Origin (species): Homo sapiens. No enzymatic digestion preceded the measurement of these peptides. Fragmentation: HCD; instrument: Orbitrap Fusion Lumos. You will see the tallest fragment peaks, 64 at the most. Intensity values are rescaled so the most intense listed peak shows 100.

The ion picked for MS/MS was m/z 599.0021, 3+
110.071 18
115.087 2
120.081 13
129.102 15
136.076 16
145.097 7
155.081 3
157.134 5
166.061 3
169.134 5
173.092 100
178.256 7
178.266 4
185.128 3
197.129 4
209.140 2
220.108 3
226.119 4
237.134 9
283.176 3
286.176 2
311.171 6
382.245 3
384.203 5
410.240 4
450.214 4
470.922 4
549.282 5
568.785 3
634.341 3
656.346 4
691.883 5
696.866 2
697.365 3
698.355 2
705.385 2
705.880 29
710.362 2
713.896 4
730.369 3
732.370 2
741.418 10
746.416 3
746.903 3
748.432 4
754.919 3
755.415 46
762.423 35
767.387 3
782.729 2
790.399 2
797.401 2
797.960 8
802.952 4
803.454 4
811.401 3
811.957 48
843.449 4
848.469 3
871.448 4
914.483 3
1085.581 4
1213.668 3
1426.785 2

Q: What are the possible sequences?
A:
1. VPGGVKTIEANGRMVIPG (almost certain)

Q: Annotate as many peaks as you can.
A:
173.09	y2
811.96	b16++
755.42	b15++
762.42	y15-H2O++
705.88	b14++
311.17	b4
169.13	a2
843.45	y8
803.45	b16-H2O++ iso1
410.24	b5
802.95	b16-H2O++
197.13	b2
155.08	y2-H2O
746.90	b15-NH3++
697.37	b14-NH3++
746.42	b15-H2O++
848.47	y17++
283.18	a4
382.25	a5
914.48	y9
286.18	y3

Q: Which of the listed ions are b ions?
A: b2, b4, b5, b14, b15 and b16.

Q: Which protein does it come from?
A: Dihydropyrimidinase-related protein 1 (CRMP1, Q14194), residues 51 to 68.